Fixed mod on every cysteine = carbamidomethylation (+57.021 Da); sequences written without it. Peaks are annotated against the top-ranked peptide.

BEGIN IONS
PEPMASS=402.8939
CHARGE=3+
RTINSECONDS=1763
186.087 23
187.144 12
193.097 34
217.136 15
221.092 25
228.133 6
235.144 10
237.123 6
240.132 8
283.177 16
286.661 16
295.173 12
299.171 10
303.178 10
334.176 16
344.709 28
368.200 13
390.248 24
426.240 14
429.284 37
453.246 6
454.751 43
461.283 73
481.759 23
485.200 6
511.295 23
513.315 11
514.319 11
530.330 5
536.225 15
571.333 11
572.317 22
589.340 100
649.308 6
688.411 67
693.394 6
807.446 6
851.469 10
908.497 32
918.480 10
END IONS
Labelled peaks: {"y5+": 589.340, "y4+": 461.283, "y6+": 688.411, "y8++": 454.751, "int(GY-CO)": 193.097, "y8+": 908.497, "y6++": 344.709, "int(GY)": 221.092, "y3+": 390.248, "y9++": 511.295, "b2+": 186.087, "y5-NH3+": 572.317, "y5-NH3++": 286.661, "int(LGY)": 334.176, "y7++": 426.240, "y5++": 295.173, "y5-H2O+": 571.333, "b3+": 299.171, "y7+": 851.469, "int(VQ)": 228.133}
Match: NALGYVQASKR
Certainty: near certain, 99%
Modified residues: none
Molecular formula: C52H87N17O16
Mass error: +6.8 ppm
Backbone bonds with an ion: 7 of 10
Protein: NudC domain-containing protein 1 (NUDCD1, Q96RS6)
Residues: 484-494
Neutral mass: 1205.660 Da
Order taken from the database: N1-A2, S9-R11

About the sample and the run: Origin (species): Homo sapiens. Fragmentation by HCD.